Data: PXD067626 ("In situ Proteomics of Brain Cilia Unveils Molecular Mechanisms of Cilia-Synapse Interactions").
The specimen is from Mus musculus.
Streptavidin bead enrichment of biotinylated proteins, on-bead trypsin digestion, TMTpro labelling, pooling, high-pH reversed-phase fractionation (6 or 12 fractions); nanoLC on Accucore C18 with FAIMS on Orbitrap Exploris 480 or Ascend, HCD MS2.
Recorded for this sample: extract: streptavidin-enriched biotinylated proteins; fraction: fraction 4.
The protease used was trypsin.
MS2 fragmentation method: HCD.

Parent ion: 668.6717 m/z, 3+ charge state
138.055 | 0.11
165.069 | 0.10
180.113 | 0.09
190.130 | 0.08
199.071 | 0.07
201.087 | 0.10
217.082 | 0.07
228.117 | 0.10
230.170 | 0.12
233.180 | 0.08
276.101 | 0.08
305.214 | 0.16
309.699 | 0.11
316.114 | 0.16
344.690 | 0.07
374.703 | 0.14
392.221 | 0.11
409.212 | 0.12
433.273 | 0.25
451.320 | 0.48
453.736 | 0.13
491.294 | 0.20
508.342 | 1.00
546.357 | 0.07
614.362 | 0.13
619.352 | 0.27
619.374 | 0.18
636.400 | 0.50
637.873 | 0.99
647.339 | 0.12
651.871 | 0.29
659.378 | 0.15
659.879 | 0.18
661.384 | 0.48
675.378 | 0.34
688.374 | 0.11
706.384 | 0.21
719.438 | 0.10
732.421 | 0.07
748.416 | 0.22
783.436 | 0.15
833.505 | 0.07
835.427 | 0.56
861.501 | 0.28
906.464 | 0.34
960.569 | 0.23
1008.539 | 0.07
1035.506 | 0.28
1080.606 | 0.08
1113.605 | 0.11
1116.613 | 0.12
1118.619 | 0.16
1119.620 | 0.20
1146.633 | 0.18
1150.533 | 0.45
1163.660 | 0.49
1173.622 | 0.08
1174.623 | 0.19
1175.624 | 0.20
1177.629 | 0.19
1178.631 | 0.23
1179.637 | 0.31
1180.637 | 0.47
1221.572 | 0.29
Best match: [TMTpro]-WQSEAEDAM[Oxidation]QGK[TMTpro]
Conf.: very strong, 99%
Chemical formula: C73[13C]14H136N18[15N]4O29S | Theoretical neutral mass: 2002.9915 Da | Error: +0.9 ppm | Explained intensity: 40% | Cleavages seen: 11 of 11 | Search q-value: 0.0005 | Organism: Mus musculus | Stretches of unproven order: none
Annotation: 451.320 is y1; 508.342 is y2; 636.400 is y3; 783.436 is y4; 392.221 is y4²⁺; 491.294 is b1; 619.352 is b2; 706.384 is b3; 835.427 is b4; 906.464 is b5; 1035.506 is b6; 1150.533 is b7; 1221.572 is b8; 619.374 is y3-NH3; 719.438 is y4-CH4SO; 688.374 is b3-H2O; 647.339 is precursor-CH4SO³⁺; 316.114 is internal AED; 305.214 is cleaved tag